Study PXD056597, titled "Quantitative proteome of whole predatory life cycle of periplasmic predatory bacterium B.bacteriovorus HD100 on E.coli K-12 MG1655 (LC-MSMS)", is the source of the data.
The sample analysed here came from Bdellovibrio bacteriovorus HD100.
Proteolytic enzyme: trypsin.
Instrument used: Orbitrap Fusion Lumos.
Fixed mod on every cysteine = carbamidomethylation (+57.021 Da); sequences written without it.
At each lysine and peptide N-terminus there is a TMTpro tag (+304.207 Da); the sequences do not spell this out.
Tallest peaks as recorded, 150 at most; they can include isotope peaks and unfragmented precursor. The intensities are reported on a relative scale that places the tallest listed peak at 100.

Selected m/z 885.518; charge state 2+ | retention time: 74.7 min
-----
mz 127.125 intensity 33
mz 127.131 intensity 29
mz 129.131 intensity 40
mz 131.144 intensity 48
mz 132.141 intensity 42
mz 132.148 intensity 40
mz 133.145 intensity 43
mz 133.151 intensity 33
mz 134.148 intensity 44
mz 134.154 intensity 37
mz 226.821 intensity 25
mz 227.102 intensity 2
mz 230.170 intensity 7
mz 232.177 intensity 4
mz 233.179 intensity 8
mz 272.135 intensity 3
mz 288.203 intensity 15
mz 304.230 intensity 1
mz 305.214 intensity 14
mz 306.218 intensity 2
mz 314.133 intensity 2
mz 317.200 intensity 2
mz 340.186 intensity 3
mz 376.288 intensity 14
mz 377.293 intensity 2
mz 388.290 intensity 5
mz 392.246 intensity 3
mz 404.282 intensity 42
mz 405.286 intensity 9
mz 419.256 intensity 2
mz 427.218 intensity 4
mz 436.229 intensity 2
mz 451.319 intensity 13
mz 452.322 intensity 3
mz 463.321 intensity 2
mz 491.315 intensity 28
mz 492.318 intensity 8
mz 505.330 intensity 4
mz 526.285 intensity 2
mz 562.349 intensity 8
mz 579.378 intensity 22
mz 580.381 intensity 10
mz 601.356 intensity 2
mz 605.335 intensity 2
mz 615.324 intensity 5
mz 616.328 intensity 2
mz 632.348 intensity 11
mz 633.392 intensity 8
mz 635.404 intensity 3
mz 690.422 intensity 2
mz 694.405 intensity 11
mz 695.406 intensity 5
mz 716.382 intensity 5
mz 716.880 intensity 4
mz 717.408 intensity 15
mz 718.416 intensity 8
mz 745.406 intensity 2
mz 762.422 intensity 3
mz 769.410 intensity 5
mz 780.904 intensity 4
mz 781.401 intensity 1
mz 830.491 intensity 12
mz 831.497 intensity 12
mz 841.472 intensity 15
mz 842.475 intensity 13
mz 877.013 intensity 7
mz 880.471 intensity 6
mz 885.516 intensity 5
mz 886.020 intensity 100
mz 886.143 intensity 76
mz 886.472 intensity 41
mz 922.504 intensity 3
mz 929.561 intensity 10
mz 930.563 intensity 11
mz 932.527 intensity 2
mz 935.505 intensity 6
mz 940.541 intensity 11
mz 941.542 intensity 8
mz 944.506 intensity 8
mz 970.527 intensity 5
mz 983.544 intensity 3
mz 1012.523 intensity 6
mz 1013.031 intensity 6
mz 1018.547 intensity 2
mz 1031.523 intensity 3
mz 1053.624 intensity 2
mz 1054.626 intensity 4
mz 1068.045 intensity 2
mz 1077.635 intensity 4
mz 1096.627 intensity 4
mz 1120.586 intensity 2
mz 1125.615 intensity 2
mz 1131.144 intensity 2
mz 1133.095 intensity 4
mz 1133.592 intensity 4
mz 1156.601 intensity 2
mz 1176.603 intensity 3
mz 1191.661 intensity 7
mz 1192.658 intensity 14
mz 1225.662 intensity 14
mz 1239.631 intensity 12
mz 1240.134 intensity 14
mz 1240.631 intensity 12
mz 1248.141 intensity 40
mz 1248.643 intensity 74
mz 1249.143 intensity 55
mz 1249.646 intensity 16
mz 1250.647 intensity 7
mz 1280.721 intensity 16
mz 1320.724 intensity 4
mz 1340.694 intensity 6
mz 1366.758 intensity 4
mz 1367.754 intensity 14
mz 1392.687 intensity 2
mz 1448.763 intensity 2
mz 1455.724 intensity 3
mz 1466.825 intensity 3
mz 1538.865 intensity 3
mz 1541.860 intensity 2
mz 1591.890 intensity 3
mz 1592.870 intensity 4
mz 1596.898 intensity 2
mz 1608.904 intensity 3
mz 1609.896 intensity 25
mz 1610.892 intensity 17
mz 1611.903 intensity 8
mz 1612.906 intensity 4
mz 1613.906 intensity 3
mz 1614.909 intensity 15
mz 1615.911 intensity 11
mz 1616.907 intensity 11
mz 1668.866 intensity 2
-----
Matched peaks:
  451.319 y1 +K
  579.378 y2 +Q
  694.405 y3 +D
  841.472 y4 +F
  940.541 y5 +V
  1053.624 y6 +I
  1366.758 y9 +SPE
  404.282 b1 +V
  491.315 b2 +S
  717.408 b4 +PE
  830.491 b5 +I
  929.561 b6 +V
  1191.661 b8 +FD
  562.349 y2-NH3
  376.288 a1
  463.321 a2
  885.516 precursor++
  314.133 SPE internal
  340.186 PEI internal
  427.218 SPEI internal
  305.214 whole tag
  127.125 reporter ion
  127.131 reporter ion
  129.131 reporter ion
  131.144 reporter ion
  132.141 reporter ion
  132.148 reporter ion
  133.145 reporter ion
  133.151 reporter ion
  134.148 reporter ion
  134.154 reporter ion
  306.218 whole tag iso1
  377.293 a1 iso1
  405.286 b1 iso1
  452.322 y1 iso1
  492.318 b2 iso1
  580.381 y2 iso1
  695.406 y3 iso1
  718.416 b4 iso1
  831.497 b5 iso1
  842.475 y4 iso1
  930.563 b6 iso1
  941.542 y5 iso1
Rank 1: VSPEIVFDQK, firm, 99%
Modified residues: only the fixed ones
Chemical formula: C69[13C]14H134N14[15N]4O23
Calculated monoisotopic mass: 1769.0220 Da
Matched intensity: 45%
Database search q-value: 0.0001
Measured neutral mass: 1769.021 Da
Order not shown by the fragments: P3-E4
Likely interfering peptide: SIQPAMLRDDEILTHPVFNR (3+, m/z 886.14): y3 436.229, b2 505.330, y5 632.348, b3 633.392, y6 769.410, y8 983.544, y9 1096.627, y10 1225.662, y11 1340.694, y12 1455.724